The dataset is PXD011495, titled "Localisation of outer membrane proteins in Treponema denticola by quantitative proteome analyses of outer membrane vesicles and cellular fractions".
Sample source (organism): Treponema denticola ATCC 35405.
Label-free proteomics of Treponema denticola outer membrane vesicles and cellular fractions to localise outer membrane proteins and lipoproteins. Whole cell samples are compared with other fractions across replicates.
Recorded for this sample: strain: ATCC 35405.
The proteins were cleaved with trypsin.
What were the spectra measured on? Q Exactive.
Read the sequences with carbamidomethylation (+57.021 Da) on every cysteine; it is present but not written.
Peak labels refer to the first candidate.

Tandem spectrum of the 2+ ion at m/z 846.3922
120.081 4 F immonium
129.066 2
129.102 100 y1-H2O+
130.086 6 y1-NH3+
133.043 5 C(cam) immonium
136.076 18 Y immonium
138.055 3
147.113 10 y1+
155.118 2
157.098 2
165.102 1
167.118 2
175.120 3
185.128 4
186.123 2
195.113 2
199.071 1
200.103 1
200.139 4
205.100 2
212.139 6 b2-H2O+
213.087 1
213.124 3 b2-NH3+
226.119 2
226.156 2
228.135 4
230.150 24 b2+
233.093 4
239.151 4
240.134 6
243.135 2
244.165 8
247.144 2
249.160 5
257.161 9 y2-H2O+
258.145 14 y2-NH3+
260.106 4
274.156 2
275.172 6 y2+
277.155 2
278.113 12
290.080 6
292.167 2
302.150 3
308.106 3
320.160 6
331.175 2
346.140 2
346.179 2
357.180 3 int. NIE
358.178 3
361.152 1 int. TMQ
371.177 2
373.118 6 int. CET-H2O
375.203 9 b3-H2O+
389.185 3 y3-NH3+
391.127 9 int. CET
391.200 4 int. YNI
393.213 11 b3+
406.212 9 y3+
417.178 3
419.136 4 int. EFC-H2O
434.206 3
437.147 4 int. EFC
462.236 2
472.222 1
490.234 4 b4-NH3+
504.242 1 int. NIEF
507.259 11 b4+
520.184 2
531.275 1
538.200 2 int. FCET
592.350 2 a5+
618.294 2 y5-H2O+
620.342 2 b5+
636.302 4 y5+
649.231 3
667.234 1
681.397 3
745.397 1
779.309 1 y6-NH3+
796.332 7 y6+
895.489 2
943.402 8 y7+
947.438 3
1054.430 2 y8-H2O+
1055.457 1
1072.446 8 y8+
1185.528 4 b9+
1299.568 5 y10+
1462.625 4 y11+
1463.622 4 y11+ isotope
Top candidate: TKYNIEFCETMQK 99%
Formula: C73H114N18O24S2; Precursor error: +0.2 ppm; Share of listed intensity explained: 69%; Bond coverage: 11 of 12; Organism: Treponema denticola